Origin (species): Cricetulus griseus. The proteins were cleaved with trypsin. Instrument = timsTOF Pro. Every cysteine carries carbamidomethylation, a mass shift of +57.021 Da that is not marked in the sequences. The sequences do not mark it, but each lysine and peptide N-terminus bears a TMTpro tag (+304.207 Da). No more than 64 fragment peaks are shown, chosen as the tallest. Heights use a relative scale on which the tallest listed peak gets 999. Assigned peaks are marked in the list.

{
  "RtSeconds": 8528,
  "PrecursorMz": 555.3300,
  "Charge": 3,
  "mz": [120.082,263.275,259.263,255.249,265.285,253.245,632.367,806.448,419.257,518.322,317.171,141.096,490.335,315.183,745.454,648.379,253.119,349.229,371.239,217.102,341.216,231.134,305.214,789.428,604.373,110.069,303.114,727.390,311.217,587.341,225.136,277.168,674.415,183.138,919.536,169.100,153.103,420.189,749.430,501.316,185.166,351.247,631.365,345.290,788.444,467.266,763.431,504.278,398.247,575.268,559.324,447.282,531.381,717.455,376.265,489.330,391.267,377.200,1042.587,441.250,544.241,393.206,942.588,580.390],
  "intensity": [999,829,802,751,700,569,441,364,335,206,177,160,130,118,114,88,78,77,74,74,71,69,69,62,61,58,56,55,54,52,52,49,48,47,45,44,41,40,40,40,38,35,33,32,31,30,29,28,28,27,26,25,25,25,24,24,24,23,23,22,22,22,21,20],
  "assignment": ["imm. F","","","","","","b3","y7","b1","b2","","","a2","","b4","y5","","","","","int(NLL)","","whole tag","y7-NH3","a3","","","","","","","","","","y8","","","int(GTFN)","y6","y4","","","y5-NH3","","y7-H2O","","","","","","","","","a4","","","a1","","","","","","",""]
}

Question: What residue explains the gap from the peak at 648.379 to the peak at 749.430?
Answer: The match is threonine (T): gap 101.051, residue mass 101.048.

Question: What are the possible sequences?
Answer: NVNLLGTFNVIR
Confidence: 99%

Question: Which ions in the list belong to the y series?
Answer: y4, y5, y6, y7 and y8.

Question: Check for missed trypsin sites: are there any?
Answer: No site was missed.

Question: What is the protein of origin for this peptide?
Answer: 3-hydroxyacyl-CoA dehydrogenase type-2 (H671_xg20529, A0A061HXL9), residues 131 to 142 (other genes whose proteins hold it: 1).

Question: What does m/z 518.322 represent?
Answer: Ion: b2. m/z: 518.322. Corresponds to the first 2 residues (NV), charge 1+.